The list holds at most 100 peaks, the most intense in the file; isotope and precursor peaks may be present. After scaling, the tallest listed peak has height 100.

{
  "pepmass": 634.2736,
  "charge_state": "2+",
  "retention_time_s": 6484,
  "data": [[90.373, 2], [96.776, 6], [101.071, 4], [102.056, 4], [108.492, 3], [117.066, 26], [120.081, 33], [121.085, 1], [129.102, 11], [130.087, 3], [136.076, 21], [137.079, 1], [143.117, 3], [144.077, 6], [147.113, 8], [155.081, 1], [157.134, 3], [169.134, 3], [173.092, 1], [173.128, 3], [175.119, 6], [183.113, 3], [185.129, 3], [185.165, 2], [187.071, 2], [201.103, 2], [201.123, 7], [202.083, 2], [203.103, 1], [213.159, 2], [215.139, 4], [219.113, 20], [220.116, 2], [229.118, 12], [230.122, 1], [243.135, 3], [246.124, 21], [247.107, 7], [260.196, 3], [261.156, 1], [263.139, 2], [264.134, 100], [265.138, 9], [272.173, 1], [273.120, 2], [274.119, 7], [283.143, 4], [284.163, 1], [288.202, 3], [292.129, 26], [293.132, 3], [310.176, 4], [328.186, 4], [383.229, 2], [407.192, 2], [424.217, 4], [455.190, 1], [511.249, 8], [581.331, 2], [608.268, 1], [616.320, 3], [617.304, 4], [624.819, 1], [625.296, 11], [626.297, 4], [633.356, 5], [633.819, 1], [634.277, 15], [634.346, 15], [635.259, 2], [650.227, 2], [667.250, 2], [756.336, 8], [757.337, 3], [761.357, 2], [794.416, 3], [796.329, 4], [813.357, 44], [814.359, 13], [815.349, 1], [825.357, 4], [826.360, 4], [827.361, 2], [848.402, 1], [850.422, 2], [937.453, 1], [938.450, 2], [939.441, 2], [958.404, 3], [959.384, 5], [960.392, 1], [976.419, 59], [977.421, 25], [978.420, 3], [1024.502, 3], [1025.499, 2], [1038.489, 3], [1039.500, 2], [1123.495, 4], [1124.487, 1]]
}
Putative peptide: [Carbamidomethyl]-SFYGMNSNYK
Est. probability: 80%
Labelled peaks: y1 (147.113); y2 (310.176); y3 (424.217); y4 (511.249); y5 (625.296); y6 (756.336); y7 (813.357); y8 (976.419); y9 (1123.495); b2 (292.129); b3 (455.190); y1-H2O (129.102); y1-NH3 (130.087); y3-NH3 (407.192); y5-NH3 (608.268); y7-NH3 (796.329); y8-H2O (958.404); y8-NH3 (959.384); b2-H2O (274.119); a1 (117.066); a2 (264.134); prec^2 (634.277); NS internal (202.083); imm(F) (120.081); imm(Y) (136.076); imm(F)+i (121.085); imm(Y)+i (137.079); a2+i (265.138); b2+i (293.132); y5+i (626.297); y6+i (757.337); y7+i (814.359); y8-NH3+i (960.392); y8+i (977.421); y8+2i (978.420)

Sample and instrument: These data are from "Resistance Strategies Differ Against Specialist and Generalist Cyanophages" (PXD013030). Sample conditions: organism: Synechococcus; treatment: cyanophage infection. Enzyme used for proteolysis: trypsin. MS2 spectra: HCD, acquired on Q Exactive.